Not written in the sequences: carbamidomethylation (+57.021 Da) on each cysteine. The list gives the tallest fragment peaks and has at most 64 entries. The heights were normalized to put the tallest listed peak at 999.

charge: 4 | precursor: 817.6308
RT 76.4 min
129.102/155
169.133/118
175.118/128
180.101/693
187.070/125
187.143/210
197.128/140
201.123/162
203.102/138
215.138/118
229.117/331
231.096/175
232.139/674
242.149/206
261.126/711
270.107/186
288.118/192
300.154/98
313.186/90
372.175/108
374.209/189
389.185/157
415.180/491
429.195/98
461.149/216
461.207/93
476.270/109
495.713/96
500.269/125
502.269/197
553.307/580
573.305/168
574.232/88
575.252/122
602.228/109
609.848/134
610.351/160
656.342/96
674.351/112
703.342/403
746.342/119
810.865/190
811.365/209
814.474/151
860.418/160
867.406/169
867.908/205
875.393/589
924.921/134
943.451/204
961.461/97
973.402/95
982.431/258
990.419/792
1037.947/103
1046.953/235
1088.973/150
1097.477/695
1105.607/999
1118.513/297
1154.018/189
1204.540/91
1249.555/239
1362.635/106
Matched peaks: y1 175.118 | y2 232.139 | y4 461.207 | y5 575.252 | y6 703.342 | y8 875.393 | y9 990.419 | y9++ 495.713 | y10 1118.513 | y11 1249.555 | y12 1362.635 | y13++ 746.342 | y14++ 810.865 | y15++ 867.406 | y16++ 924.921 | y17++ 982.431 | y18++ 1046.953 | y19++ 1097.477 | y20++ 1154.018 | y21++ 1204.540 | b2 261.126 | b3 374.209 | b4 502.269 | b5 573.305 | b6 674.351 | b8 860.418 | b9 961.461 | y8-H2O++ 429.195 | y9-NH3 973.402 | y18-H2O++ 1037.947 | y19-NH3++ 1088.973 | b2-CH4SO 197.128 | b6-CH4SO 610.351 | b6-H2O 656.342 | b9-H2O 943.451 | int GE 187.070 | int TI-CO 187.143 | int DI-CO 201.123 | int ET-CO 203.102 | int TI 215.138 | int DI 229.117 | int ET 231.096 | int LQ 242.149 | int TGE-H2O 270.107 | int TGE 288.118 | int LQA 313.186 | int IEE 372.175 | int M(+15.99)LQ 389.185 | int TEDD 461.149 | y14++ isotope 811.365 | y15++ isotope 867.908
First choice: IM(+15.99)LQATGETITEDDIEELMKDGDKNNDGR (confidence 99%)
Theoretical neutral mass: 3266.4919 Da | Mass error: +0.7 ppm | Backbone bonds with an ion: 24 of 28 | Protein match: Troponin C, slow skeletal and cardiac muscles (TNNC1, P63316) | Residues: 119-147 | Species: Homo sapiens

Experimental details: The origin of the sample is Homo sapiens. Recorded for this sample: clinical group: histologically normal; time: adult; material: heart; extract: SDS-PAGE gel protein fractionation; method: gel fractionation, LTQ Orbitrap Elite; fraction: 19. The proteins were cleaved with trypsin. MS/MS fragmentation: HCD.